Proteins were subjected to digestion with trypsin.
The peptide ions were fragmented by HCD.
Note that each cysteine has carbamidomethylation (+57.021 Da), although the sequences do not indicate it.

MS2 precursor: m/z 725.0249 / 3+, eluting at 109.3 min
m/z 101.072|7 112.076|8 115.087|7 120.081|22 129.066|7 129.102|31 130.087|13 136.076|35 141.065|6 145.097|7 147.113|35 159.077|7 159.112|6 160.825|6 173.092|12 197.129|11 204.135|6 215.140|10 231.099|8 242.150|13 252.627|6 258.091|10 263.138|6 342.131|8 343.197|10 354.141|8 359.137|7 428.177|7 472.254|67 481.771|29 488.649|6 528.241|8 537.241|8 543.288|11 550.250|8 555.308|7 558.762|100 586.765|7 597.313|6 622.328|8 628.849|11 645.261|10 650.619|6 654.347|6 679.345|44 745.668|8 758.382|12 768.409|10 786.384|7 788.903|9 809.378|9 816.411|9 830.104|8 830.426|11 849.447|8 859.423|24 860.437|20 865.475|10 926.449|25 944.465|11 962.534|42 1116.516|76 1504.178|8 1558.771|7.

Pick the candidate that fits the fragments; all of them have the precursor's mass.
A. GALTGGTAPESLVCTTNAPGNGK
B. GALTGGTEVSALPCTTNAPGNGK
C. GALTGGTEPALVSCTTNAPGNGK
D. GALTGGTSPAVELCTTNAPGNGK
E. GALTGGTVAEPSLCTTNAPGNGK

Option B, GALTGGTEVSALPCTTNAPGNGK. Matches (b and y ions) = 9 for A, 13 for B, 9 for C, 9 for D and 9 for E.

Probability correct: 0.99
Peaks accounted for:
mz,ion
558.762,y_11++
1116.516,y_11
472.254,y_5
147.113,y_1
129.102,y_1-H2O
926.449,b_11-H2O
859.423,y_9
242.150,b_3
130.087,y_1-NH3
758.382,y_8
197.129,LT-H2O internal
543.288,y_6
944.465,b_11
645.261,PCTTNA internal
343.197,b_4
258.091,PC internal
215.140,LT internal
231.099,TE internal
550.250,y_11-NH3++
129.066,b_2
786.384,b_9
359.137,PCT internal
159.077,TG internal
101.072,a_2
141.065,TG-H2O internal
204.135,y_2